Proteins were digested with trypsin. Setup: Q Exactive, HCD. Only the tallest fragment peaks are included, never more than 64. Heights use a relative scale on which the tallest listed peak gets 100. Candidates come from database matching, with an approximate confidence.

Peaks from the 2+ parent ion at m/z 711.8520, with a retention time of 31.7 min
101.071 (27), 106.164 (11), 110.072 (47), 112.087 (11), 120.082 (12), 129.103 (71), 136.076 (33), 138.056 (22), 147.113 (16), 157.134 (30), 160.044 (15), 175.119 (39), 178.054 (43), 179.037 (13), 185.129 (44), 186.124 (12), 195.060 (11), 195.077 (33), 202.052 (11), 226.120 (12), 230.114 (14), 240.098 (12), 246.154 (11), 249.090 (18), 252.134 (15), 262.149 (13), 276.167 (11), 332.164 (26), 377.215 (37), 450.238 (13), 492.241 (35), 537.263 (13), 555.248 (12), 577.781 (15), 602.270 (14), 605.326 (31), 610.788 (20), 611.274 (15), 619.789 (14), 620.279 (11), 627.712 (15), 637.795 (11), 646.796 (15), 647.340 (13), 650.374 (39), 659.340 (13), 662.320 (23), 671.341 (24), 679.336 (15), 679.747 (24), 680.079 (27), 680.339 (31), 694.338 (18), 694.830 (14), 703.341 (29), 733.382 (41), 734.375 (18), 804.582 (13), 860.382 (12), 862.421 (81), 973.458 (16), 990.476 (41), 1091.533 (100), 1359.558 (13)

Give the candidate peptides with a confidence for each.
LAM(ox)TQEQLDTTR
Est. probability: 0.99

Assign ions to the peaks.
[(1091.533, "y(9)"), (862.421, "y(7)"), (185.129, "b(2)"), (733.382, "y(6)"), (990.476, "y(8)"), (175.119, "y(1)"), (377.215, "y(3)"), (492.241, "y(4)"), (605.326, "y(5)"), (157.134, "a(2)"), (703.341, "parent-NH3^2+"), (101.071, "immonium Q"), (332.164, "b(3)"), (610.788, "y(10)-H2O^2+"), (249.090, "int. M(ox)T"), (973.458, "y(8)-NH3"), (611.274, "y(10)-NH3^2+"), (646.796, "y(11)-NH3^2+"), (230.114, "int. TQ"), (619.789, "y(10)^2+"), (537.263, "y(9)-H2O^2+"), (276.167, "y(2)"), (112.087, "immonium R-NH3")]

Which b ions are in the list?
b2 and b3.

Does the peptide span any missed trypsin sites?
No site was missed.

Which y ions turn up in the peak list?
y1, y2, y3, y4, y5, y6, y7, y8, y9 and y10.